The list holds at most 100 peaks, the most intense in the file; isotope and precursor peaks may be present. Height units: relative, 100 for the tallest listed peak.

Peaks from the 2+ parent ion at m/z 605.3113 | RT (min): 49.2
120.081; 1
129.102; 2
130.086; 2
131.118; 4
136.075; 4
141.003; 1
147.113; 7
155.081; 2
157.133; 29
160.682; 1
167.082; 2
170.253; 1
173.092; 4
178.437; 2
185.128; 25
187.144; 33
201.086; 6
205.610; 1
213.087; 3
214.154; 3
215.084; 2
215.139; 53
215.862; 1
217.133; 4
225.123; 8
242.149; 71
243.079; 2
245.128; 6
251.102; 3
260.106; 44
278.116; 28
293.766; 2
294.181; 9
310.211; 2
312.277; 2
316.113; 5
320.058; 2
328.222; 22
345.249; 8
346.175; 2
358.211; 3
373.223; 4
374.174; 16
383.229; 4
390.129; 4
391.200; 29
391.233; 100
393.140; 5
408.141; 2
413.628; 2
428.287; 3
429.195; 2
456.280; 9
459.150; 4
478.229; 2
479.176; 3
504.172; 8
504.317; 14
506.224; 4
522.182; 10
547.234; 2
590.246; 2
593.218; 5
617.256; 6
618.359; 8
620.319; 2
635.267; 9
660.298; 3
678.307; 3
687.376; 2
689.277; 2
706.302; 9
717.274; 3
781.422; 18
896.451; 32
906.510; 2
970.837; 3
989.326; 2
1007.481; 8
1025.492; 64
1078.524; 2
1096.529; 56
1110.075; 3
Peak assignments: 147.113 y1+ +K, 294.181 y2+ +F, 391.233 y3+ +P, 504.317 y4+ +I, 618.359 y5+ +N, 781.422 y6+ +Y, 896.451 y7+ +D, 1025.492 y8+ +E, 1096.529 y9+ +A, 185.128 b2+ +IA, 429.195 b4+ +ED, 706.302 b6+ +YN, 129.102 y1-H2O+, 130.086 y1-NH3+, 373.223 y3-H2O+, 1007.481 y8-H2O+, 1078.524 y9-H2O+, 689.277 b6-NH3+, 157.133 a2+, 678.307 a6+, 173.092 internal AE-CO, 201.086 internal AE, 217.133 internal PF-CO, 245.128 internal PF, 316.113 internal AED, 358.211 internal IPF, 390.129 internal EDY-H2O, 393.140 internal DYN, 408.141 internal EDY, 479.176 internal AEDY, 506.224 internal DYNI, 522.182 internal EDYN, 120.081 imm. F, 136.075 imm. Y
Peptide matches:
1) IAEDYNIPFK | 0.99
PTMs: none; Chemical formula: C57H84N12O17; Calculated monoisotopic mass: 1208.6077 Da; Precursor error: +0.3 ppm; Matched intensity: 52%; Bond coverage: 9 of 9; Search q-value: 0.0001; Protein: D-alanine aminotransferase (dat, P63511); Observed mass: 1208.608 Da; Residues the ladder does not order: none

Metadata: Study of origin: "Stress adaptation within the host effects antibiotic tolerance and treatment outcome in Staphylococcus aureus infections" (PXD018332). Species of origin: Staphylococcus aureus. Recorded for this sample: extract: insoluble protein fraction, trypsin digest. Digest: trypsin. The instrument in this experiment was Q Exactive.